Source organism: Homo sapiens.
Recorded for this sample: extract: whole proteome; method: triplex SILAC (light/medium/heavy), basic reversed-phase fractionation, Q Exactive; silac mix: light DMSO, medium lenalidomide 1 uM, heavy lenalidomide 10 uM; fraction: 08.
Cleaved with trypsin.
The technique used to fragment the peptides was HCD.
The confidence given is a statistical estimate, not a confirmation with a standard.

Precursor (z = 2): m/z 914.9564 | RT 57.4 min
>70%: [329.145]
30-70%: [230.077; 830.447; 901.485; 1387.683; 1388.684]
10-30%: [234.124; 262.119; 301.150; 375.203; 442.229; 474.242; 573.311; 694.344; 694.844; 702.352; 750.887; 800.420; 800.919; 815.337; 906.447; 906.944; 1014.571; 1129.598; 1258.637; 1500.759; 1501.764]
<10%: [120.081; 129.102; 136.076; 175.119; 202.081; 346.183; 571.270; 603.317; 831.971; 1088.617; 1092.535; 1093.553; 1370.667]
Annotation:
y(1) +R 175.119
y(3) +NG 346.183
y(4) +Q 474.242
y(5) +V 573.311
y(6) +E 702.352
y(7) +K 830.447
y(8) +A 901.485
y(9) +L 1014.571
y(10) +D 1129.598
y(11) +E 1258.637
y(12) +E 1387.683
y(12)(2+) 694.344
y(13) +I 1500.759
y(13)(2+) 750.887
y(14)(2+) +V 800.420
b(2) +ND 230.077
b(3) +V 329.145
b(4) +I 442.229
b(5) +E 571.270
b(7) +ED 815.337
a(2) 202.081
a(3) 301.150
prec-NH3(2+) 906.447
y(12)(2+) 13C 694.844
y(14)(2+) 13C 800.919
prec-NH3(2+) 13C 906.944
y(12) 13C 1388.684
y(13) 13C 1501.764
Rank 1: NDVIEEDLAKEVQNGR [0.99]
Calculated mass: 1827.8963 Da
Share of listed intensity explained: 84%
Bonds covered: 13 of 15
Taxon: Homo sapiens
Precursor neutral mass: 1827.898 Da
Order not shown by the fragments: N1-D2, N14-G15